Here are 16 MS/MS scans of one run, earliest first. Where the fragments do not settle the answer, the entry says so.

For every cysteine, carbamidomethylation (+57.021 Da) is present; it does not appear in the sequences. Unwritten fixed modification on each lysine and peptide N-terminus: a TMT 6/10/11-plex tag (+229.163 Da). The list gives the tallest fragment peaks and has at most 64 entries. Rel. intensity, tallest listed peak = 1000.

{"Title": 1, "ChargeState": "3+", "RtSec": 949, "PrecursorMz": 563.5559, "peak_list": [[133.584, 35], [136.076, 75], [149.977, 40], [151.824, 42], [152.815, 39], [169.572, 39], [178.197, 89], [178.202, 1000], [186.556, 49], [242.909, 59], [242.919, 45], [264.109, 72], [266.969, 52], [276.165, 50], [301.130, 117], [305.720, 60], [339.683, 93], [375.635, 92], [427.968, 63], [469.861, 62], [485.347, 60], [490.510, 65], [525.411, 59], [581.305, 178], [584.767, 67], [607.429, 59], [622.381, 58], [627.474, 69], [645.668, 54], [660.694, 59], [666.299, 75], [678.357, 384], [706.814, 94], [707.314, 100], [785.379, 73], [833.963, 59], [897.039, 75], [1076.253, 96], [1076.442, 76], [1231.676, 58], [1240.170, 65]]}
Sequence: unidentified

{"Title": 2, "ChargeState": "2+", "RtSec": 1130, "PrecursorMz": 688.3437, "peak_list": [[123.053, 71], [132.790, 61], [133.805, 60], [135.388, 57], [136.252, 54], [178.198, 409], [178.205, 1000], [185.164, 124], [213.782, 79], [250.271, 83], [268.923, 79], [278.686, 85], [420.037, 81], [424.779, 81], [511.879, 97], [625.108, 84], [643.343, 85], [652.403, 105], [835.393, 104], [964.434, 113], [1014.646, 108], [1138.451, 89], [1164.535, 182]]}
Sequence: no confident match

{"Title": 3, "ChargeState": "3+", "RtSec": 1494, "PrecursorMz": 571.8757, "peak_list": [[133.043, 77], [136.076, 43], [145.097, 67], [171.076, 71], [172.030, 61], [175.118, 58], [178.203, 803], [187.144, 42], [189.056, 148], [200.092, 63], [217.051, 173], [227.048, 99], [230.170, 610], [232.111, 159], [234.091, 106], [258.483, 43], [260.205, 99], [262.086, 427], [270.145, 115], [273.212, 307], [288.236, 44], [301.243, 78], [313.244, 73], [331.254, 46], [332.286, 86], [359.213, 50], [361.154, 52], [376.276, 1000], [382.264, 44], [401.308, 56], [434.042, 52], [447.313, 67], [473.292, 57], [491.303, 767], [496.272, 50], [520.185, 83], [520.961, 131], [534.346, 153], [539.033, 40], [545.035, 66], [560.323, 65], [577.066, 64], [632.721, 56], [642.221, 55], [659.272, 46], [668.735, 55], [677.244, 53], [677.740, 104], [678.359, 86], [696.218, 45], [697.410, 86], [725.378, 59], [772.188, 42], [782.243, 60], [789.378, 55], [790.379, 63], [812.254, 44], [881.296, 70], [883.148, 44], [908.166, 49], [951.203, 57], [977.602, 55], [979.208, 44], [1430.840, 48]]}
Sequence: no confident match

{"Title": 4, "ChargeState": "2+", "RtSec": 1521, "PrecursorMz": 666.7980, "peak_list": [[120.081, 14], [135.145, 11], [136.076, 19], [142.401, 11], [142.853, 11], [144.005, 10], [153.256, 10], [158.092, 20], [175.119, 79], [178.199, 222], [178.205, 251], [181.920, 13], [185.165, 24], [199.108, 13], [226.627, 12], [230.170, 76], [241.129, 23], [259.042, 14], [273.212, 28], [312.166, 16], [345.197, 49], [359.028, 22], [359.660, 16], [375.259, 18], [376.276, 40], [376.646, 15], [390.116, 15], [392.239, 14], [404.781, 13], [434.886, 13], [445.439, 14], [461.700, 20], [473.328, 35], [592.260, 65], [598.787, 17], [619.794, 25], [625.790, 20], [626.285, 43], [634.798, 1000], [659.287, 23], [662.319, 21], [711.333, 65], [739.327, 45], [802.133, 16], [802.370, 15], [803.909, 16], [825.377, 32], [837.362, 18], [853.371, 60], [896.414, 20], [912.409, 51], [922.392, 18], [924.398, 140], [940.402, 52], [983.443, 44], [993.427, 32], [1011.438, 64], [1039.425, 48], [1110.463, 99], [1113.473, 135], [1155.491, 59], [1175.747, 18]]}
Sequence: DSCFNSAM[+15.9949]R
Match confidence: fairly high
Mass error: +1.0 ppm; Backbone bonds with an ion: 7 of 8
Annotated peaks:
- 175.12: y1
- 345.20: b1
- 592.26: b3
- 739.33: b4
- 853.37: b5
- 940.40: b6
- 1011.44: b7
- 158.09: y1-NH3
- 837.36: y7-CH4SO
- 924.40: y8-CH4SO
- 922.39: b6-H2O
- 993.43: b7-H2O
- 711.33: a4
- 825.38: a5
- 912.41: a6
- 983.44: a7
- 634.80: precursor-CH4SO++
- 120.08: imm. F
- 230.17: whole tag

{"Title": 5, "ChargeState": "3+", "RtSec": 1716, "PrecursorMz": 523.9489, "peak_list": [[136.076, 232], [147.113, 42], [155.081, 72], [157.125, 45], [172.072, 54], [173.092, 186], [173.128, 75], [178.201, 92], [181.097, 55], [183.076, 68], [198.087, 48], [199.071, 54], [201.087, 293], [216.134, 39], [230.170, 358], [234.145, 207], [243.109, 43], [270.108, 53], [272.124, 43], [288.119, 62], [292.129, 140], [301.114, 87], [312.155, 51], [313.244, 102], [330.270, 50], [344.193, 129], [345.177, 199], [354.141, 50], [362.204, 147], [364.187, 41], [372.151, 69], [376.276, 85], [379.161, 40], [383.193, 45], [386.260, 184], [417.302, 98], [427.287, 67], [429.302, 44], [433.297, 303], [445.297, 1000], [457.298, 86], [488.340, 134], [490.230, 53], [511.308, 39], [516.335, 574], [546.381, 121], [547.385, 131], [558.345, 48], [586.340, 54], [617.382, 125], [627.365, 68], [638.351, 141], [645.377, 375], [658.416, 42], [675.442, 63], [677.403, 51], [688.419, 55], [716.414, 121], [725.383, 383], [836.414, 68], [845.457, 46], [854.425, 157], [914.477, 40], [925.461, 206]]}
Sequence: unidentified

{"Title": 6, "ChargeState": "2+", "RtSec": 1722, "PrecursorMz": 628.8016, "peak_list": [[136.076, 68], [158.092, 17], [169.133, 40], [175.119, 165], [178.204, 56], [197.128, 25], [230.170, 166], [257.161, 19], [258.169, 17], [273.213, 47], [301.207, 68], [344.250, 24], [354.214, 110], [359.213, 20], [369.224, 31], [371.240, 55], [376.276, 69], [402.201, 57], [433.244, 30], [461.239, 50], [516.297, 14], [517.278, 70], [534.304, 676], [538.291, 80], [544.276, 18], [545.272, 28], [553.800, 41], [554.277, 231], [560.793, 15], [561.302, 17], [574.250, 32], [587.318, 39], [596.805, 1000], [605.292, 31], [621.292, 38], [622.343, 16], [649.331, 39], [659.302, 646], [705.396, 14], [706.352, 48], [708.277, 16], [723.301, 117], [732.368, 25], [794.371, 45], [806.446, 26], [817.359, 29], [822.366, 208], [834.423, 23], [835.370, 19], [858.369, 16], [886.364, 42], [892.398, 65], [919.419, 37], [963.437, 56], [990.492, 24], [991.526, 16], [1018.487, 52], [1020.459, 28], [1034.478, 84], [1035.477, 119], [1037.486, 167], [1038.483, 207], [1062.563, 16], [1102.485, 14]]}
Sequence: ACM[+15.9949]DYPVR
Match confidence: high
Mass error: -0.5 ppm; Backbone bonds with an ion: 6 of 7
Annotated peaks:
- 175.12: y1
- 371.24: y3
- 534.30: y4
- 649.33: y5
- 301.21: b1
- 461.24: b2
- 723.30: b4
- 886.36: b5
- 158.09: y1-NH3
- 257.16: y2-NH3
- 354.21: y3-NH3
- 516.30: y4-H2O
- 517.28: y4-NH3
- 732.37: y6-CH4SO
- 892.40: y7-CH4SO
- 544.28: b3-CH4SO
- 659.30: b4-CH4SO
- 822.37: b5-CH4SO
- 919.42: b6-CH4SO
- 1018.49: b7-CH4SO
- 273.21: a1
- 433.24: a2
- 858.37: a5
- 596.81: precursor-CH4SO++
- 136.08: imm. Y
- 230.17: whole tag

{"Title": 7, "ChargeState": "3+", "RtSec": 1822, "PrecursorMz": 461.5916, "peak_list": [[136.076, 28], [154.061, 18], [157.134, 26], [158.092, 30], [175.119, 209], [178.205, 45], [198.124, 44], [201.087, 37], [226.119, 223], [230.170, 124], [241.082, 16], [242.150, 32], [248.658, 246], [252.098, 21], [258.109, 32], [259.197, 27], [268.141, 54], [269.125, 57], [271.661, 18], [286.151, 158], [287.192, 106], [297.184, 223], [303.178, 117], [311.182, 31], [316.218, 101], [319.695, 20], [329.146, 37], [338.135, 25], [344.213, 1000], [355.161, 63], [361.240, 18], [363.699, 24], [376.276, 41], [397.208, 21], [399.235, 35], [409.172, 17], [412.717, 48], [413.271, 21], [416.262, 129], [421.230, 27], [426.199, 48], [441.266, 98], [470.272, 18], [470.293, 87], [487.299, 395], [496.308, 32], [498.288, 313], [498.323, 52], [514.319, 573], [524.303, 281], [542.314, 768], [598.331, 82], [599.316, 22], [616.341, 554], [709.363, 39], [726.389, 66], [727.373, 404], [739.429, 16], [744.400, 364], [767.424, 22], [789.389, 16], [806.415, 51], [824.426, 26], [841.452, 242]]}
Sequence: GGPTPQEAIQR
Match confidence: high
Mass error: +0.9 ppm; Backbone bonds with an ion: 10 of 10
Annotated peaks:
- 175.12: y1
- 303.18: y2
- 416.26: y3
- 487.30: y4
- 616.34: y5
- 744.40: y6
- 841.45: y7
- 421.23: y7++
- 287.19: b1
- 344.21: b2
- 441.27: b3
- 542.31: b4
- 767.42: b6
- 158.09: y1-NH3
- 286.15: y2-NH3
- 399.24: y3-NH3
- 470.27: y4-NH3
- 598.33: y5-H2O
- 599.32: y5-NH3
- 726.39: y6-H2O
- 727.37: y6-NH3
- 363.70: y6-H2O++
- 824.43: y7-NH3
- 412.72: y7-NH3++
- 524.30: b4-H2O
- 259.20: a1
- 316.22: a2
- 413.27: a3
- 514.32: a4
- 739.43: a6
- 198.12: int PQ-CO
- 201.09: int EA
- 226.12: int PQ
- 242.15: int IQ
- 258.11: int QE
- 329.15: int QEA
- 355.16: int PQE
- 426.20: int PQEA
- 230.17: whole tag

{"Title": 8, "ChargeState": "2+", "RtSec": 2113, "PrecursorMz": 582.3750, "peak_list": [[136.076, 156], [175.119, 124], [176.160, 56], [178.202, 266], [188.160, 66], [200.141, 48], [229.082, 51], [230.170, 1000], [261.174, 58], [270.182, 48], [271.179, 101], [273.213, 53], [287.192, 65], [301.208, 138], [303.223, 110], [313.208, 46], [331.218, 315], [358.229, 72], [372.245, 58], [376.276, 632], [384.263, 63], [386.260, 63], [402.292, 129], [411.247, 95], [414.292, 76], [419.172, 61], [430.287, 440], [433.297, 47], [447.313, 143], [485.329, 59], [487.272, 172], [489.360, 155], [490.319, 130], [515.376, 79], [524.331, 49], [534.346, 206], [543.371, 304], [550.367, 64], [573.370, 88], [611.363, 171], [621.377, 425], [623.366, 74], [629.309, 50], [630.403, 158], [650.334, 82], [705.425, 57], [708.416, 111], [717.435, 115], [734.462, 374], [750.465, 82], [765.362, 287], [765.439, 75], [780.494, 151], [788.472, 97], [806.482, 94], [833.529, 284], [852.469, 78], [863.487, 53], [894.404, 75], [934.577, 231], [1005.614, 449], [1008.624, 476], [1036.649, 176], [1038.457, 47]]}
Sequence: TVISSAK
Match confidence: high
Mass error: +2.3 ppm; Backbone bonds with an ion: 6 of 6
Annotated peaks:
- 376.28: y1
- 447.31: y2
- 534.35: y3
- 621.38: y4
- 734.46: y5
- 833.53: y6
- 331.22: b1
- 430.29: b2
- 543.37: b3
- 630.40: b4
- 717.44: b5
- 788.47: b6
- 303.22: a1
- 402.29: a2
- 515.38: a3
- 573.37: precursor-H2O++
- 230.17: whole tag

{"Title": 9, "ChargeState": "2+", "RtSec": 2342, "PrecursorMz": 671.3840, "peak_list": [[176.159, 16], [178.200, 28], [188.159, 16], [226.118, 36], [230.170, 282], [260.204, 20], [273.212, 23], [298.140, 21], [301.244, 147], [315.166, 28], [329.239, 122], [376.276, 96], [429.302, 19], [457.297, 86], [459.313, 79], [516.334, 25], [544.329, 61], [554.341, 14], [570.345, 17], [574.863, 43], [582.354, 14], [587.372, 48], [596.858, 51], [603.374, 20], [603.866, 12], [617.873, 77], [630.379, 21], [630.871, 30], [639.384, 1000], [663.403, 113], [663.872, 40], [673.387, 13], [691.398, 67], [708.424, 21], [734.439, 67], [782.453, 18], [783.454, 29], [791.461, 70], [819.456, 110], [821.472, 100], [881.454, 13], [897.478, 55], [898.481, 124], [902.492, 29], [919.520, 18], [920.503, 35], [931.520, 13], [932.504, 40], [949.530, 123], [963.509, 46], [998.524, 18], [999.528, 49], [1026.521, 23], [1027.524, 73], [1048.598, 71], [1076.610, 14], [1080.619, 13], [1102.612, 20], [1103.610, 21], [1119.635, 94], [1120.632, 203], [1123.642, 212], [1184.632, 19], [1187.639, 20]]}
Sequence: VQSFQM[+15.9949]K
Match confidence: high
Mass error: +0.5 ppm; Backbone bonds with an ion: 6 of 6
Annotated peaks:
- 376.28: y1
- 329.24: b1
- 457.30: b2
- 544.33: b3
- 691.40: b4
- 819.46: b5
- 459.31: y2-CH4SO
- 587.37: y3-CH4SO
- 734.44: y4-CH4SO
- 821.47: y5-CH4SO
- 949.53: y6-CH4SO
- 673.39: b4-H2O
- 902.49: b6-CH4SO
- 301.24: a1
- 429.30: a2
- 516.33: a3
- 663.40: a4
- 791.46: a5
- 639.38: precursor-CH4SO++
- 230.17: whole tag

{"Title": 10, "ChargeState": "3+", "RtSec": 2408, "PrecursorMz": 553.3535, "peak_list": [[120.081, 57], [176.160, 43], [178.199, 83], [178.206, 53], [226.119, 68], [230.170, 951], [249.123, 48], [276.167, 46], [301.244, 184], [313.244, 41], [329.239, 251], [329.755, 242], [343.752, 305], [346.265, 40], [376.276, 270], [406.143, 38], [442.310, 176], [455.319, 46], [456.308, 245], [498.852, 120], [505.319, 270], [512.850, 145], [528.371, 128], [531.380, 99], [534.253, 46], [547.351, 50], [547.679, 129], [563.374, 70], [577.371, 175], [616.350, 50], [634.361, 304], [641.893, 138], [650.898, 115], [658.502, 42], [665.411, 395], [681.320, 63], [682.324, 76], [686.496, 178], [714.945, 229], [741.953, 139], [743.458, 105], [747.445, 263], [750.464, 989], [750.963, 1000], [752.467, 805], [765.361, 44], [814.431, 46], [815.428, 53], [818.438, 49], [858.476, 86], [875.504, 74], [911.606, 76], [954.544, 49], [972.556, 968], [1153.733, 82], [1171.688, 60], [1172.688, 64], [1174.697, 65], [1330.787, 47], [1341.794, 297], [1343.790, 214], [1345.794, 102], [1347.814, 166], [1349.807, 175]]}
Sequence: no reliable match

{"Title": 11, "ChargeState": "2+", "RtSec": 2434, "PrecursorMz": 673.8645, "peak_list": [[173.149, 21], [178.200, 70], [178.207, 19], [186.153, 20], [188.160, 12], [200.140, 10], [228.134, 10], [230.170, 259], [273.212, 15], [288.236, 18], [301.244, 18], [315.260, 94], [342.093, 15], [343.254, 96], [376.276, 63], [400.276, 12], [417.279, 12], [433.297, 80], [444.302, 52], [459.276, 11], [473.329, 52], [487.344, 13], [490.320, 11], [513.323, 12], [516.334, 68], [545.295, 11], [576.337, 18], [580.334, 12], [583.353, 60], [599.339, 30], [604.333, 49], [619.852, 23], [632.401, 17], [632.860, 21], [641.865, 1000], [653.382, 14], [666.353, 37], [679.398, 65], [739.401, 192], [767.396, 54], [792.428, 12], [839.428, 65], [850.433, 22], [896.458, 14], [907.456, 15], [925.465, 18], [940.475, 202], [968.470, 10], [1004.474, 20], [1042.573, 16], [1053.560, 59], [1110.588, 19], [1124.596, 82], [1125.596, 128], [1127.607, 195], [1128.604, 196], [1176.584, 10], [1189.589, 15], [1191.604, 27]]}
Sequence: ITCYM[+15.9949]GK
Match confidence: fairly high
Mass error: +0.4 ppm; Backbone bonds with an ion: 6 of 6
Annotated peaks:
- 376.28: y1
- 433.30: y2
- 580.33: y3
- 1004.47: y6
- 343.25: b1
- 444.30: b2
- 604.33: b3
- 767.40: b4
- 516.33: y3-CH4SO
- 679.40: y4-CH4SO
- 839.43: y5-CH4SO
- 940.48: y6-CH4SO
- 850.43: b5-CH4SO
- 907.46: b6-CH4SO
- 315.26: a1
- 576.34: a3
- 739.40: a4
- 641.87: precursor-CH4SO++
- 230.17: whole tag

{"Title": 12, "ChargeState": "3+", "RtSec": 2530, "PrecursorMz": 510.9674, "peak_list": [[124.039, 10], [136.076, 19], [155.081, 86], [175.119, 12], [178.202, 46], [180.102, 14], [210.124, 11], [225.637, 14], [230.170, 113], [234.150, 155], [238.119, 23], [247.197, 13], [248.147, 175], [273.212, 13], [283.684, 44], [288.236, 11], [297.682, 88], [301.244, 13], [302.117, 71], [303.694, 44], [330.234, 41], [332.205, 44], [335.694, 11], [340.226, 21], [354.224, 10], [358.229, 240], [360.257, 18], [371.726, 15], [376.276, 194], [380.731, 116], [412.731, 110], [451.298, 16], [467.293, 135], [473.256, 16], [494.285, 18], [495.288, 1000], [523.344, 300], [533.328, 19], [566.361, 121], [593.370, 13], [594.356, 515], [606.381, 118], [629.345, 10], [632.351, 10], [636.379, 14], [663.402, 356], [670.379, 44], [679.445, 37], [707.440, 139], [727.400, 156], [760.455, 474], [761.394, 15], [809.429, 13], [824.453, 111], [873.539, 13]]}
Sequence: QHVIPGM[+15.9949]FK
Match confidence: high
Mass error: +0.6 ppm; Backbone bonds with an ion: 8 of 8
Annotated peaks:
- 376.28: y1
- 523.34: y2
- 670.38: y3
- 335.69: y3++
- 727.40: y4
- 824.45: y5
- 412.73: y5++
- 358.23: b1
- 495.29: b2
- 248.15: b2++
- 594.36: b3
- 297.68: b3++
- 707.44: b4
- 354.22: b4++
- 606.38: y3-CH4SO
- 303.69: y3-CH4SO++
- 663.40: y4-CH4SO
- 760.46: y5-CH4SO
- 380.73: y5-CH4SO++
- 873.54: y6-CH4SO
- 330.23: a1
- 467.29: a2
- 566.36: a3
- 679.45: a4
- 155.08: int PG
- 302.12: int PGM[+15.9949]
- 230.17: whole tag

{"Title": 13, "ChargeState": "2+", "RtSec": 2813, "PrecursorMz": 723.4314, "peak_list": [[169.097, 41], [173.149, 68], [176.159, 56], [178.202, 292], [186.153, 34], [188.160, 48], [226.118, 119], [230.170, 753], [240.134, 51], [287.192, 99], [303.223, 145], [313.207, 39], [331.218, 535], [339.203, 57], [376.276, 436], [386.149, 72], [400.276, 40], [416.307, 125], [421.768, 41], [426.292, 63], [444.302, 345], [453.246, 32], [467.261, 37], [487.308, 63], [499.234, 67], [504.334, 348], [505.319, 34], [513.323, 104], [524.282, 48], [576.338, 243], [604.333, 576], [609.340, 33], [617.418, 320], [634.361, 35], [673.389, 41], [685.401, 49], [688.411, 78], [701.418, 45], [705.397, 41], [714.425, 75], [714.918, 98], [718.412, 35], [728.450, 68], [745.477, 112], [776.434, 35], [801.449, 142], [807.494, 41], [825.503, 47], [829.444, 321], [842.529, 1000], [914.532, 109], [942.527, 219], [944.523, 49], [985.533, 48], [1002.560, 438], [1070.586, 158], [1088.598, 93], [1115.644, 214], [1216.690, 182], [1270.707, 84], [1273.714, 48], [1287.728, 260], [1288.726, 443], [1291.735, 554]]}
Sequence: TICPQLQK
Match confidence: high
Mass error: +0.3 ppm; Backbone bonds with an ion: 7 of 7
Annotated peaks:
- 376.28: y1
- 504.33: y2
- 617.42: y3
- 745.48: y4
- 842.53: y5
- 421.77: y5++
- 1002.56: y6
- 1115.64: y7
- 331.22: b1
- 444.30: b2
- 604.33: b3
- 829.44: b5
- 942.53: b6
- 1070.59: b7
- 487.31: y2-NH3
- 728.45: y4-NH3
- 825.50: y5-NH3
- 985.53: y6-NH3
- 426.29: b2-H2O
- 303.22: a1
- 416.31: a2
- 576.34: a3
- 801.45: a5
- 914.53: a6
- 714.43: precursor-H2O++
- 714.92: precursor-NH3++
- 226.12: int PQ
- 339.20: int PQL
- 386.15: int CPQ
- 467.26: int PQLQ
- 499.23: int ICPQ
- 230.17: whole tag

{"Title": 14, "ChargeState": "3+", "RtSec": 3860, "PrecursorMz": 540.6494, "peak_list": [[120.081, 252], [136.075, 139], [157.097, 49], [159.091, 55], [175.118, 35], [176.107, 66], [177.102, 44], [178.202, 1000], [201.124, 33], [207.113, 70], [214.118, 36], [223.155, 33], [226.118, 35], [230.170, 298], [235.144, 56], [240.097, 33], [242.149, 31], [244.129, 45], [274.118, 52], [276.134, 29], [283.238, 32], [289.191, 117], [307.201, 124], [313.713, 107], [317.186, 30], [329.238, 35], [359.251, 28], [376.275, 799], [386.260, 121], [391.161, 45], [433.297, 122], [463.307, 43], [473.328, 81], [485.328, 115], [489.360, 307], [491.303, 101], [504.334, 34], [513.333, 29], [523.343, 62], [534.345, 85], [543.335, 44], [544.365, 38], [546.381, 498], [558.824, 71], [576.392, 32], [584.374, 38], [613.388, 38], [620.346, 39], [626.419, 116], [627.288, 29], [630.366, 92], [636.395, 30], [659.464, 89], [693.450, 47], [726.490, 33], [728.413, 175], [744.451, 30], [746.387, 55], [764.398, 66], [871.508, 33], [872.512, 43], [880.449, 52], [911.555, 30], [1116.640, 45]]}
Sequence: no peptide assigned

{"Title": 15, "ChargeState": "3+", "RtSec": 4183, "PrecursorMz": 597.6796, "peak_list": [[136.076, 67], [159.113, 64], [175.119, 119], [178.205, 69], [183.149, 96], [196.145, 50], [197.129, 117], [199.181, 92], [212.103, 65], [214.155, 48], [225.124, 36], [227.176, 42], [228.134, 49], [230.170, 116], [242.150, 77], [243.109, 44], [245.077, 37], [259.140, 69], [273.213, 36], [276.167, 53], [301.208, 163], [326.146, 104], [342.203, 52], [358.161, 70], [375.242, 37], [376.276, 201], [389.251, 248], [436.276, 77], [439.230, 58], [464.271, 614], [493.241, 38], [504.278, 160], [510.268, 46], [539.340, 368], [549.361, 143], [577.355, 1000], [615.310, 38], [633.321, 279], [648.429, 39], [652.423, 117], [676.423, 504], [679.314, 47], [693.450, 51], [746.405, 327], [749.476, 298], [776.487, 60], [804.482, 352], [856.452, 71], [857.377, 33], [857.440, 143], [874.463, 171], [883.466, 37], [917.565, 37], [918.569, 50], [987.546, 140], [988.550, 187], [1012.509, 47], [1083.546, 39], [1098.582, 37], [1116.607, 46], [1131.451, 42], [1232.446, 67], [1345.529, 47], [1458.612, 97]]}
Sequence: AYIVQLQIEDLTR
Match confidence: high
Mass error: +1.6 ppm; Backbone bonds with an ion: 12 of 12
Annotated peaks:
- 175.12: y1
- 276.17: y2
- 389.25: y3
- 504.28: y4
- 633.32: y5
- 746.41: y6
- 874.46: y7
- 987.55: y8
- 301.21: b1
- 464.27: b2
- 577.36: b3
- 676.42: b4
- 804.48: b5
- 917.57: b6
- 259.14: y2-NH3
- 615.31: y5-H2O
- 856.45: y7-H2O
- 857.44: y7-NH3
- 1098.58: y9-NH3
- 273.21: a1
- 436.28: a2
- 549.36: a3
- 648.43: a4
- 776.49: a5
- 214.16: int QL-CO
- 228.13: int VQ
- 242.15: int QL
- 245.08: int ED
- 358.16: int IED
- 136.08: imm. Y
- 230.17: whole tag

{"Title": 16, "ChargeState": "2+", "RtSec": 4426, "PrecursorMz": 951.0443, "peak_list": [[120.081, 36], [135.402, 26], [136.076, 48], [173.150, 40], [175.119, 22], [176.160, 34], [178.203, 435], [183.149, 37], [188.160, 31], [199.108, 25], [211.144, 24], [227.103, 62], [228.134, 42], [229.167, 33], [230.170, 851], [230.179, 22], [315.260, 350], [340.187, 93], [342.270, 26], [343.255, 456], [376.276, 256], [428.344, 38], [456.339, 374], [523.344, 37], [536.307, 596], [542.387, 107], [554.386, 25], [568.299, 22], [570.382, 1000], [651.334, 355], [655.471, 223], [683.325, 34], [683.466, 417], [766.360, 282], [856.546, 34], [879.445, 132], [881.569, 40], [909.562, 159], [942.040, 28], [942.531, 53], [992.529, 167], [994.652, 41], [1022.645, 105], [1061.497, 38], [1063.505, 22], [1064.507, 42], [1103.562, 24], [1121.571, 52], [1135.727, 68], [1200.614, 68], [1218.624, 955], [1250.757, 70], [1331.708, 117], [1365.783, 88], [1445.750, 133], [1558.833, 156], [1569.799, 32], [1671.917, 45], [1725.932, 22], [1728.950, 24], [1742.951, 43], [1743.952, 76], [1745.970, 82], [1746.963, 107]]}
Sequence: ILNLPELIDDCK
Match confidence: high
Mass error: -0.3 ppm; Backbone bonds with an ion: 11 of 11
Annotated peaks:
- 376.28: y1
- 536.31: y2
- 651.33: y3
- 766.36: y4
- 879.45: y5
- 992.53: y6
- 1121.57: y7
- 1218.62: y8
- 1331.71: y9
- 1445.75: y10
- 1558.83: y11
- 343.26: b1
- 456.34: b2
- 570.38: b3
- 683.47: b4
- 909.56: b6
- 1022.65: b7
- 1135.73: b8
- 1250.76: b9
- 1365.78: b10
- 1103.56: y7-H2O
- 1200.61: y8-H2O
- 315.26: a1
- 428.34: a2
- 542.39: a3
- 655.47: a4
- 881.57: a6
- 994.65: a7
- 942.04: precursor-H2O++
- 942.53: precursor-NH3++
- 183.15: int LP-CO
- 199.11: int PE-CO
- 211.14: int LP
- 227.10: int PE
- 228.13: int LN
- 340.19: int LPE
- 568.30: int PELID
- 683.33: int PELIDD
- 230.17: whole tag

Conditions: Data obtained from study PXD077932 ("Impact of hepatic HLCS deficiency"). The sample originates from Mus musculus. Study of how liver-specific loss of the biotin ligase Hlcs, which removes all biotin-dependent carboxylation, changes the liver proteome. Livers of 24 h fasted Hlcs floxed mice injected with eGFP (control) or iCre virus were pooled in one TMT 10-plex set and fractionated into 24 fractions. Experimental condition: run type: fraction series; material: liver; genotype: Hlcs floxed; time: 24 h fasted; tmt mix: eGFP-injected control and iCre-injected Hlcs liver knockout; fraction: 9. The peptides result from digestion with trypsin. Peptides were fragmented with HCD and the spectra were recorded on Orbitrap Fusion Lumos.